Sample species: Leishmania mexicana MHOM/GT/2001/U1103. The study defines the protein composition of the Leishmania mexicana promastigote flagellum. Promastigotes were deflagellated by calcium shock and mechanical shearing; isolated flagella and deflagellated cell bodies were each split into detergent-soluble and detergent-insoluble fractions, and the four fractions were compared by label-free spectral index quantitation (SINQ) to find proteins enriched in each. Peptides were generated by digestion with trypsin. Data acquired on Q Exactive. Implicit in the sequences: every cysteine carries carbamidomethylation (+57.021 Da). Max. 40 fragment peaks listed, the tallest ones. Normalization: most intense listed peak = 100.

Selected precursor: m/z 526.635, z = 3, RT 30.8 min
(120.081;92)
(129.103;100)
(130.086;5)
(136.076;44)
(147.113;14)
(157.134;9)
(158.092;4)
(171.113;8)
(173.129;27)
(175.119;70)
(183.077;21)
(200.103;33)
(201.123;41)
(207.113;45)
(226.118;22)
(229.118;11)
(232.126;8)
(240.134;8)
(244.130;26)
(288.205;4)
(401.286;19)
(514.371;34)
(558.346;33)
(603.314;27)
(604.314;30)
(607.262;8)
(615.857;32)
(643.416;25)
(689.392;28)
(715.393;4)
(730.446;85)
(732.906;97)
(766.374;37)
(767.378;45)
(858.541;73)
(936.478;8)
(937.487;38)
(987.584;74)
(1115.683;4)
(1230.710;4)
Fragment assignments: 175.119 -> y1 +R | 288.205 -> y2 +L | 401.286 -> y3 +I | 514.371 -> y4 +L | 643.416 -> y5 +E | 730.446 -> y6 +S | 858.541 -> y7 +K | 987.584 -> y8 +E | 1115.683 -> y9 +K | 558.346 -> y9^2+ | 1230.710 -> y10 +D | 615.857 -> y10^2+ | 689.392 -> y11^2+ +F | 732.906 -> y12^2+ +S | 201.123 -> b2 +IS | 158.092 -> y1-NH3 | 173.129 -> a2 | 244.130 -> internal-DK | 120.081 -> Imm-F
Suggested sequence: ISFDKEKSELILR, 99%
Modified residues: none | Elemental formula: C71H120N18O22 | Calculated monoisotopic mass: 1576.8825 Da | Bond coverage: 12 of 12 | Source protein: Endoplasmin homolog (LMXM_08_29_0760, E9AM02) | Residues: 96-108 | Species: Leishmania mexicana | Precursor neutral mass: 1576.883 Da | Residues whose order the peaks leave open: none